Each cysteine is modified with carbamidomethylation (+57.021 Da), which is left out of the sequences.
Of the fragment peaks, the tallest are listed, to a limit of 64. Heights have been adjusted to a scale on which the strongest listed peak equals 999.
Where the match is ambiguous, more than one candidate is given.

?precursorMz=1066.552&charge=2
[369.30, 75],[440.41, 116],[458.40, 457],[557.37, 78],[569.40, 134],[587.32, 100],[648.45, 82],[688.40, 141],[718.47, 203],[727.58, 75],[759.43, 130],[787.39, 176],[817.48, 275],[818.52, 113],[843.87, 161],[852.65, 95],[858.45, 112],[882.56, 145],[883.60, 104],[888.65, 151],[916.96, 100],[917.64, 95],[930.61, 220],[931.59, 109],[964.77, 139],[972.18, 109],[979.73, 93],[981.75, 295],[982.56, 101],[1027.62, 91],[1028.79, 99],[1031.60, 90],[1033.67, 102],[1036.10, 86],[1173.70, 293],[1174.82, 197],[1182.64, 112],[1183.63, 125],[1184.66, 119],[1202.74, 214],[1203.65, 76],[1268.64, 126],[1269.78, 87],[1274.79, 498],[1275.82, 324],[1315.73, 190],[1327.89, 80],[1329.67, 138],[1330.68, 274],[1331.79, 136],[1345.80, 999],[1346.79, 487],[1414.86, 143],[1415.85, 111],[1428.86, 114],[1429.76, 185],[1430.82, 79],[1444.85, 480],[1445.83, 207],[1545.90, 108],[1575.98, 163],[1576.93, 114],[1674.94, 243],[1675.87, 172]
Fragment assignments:
458.40 y4
718.47 y6
817.48 y7
930.61 y8
1173.70 y10
1274.79 y11
1345.80 y12
1444.85 y13
1575.98 y14
852.65 y15^2+
981.75 y17^2+
557.37 b5
688.40 b6
787.39 b7
858.45 b8
1202.74 b11
1315.73 b12
1414.86 b13
1545.90 b14
1674.94 b15
440.41 y4-H2O
569.40 y5-H2O
1027.62 y9-H2O
759.43 a7
587.32 y5 or y10^2+
818.52 y7 isotope
931.59 y8 isotope
1174.82 y10 isotope
1203.65 b11 isotope
1275.82 y11 isotope
1346.79 y12 isotope
1415.85 b13 isotope
1445.83 y13 isotope
1576.93 y14 isotope
1675.87 b15 isotope
Suggested sequence: AVEEQMVATKDIVMEPTIK
Posterior probability: 99%
Other contenders: nothing close
Modifications: none
Calculated mass: 2131.0905 Da
Matched intensity: 70%
Bond coverage: 12 of 18
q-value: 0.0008
Neutral mass: 2131.089 Da

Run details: Sample origin: Gallus gallus. Proteins were digested with trypsin. The peptides were measured on LTQ Orbitrap Velos. Fragments were measured at unit resolution, so match them within 0.5 m/z.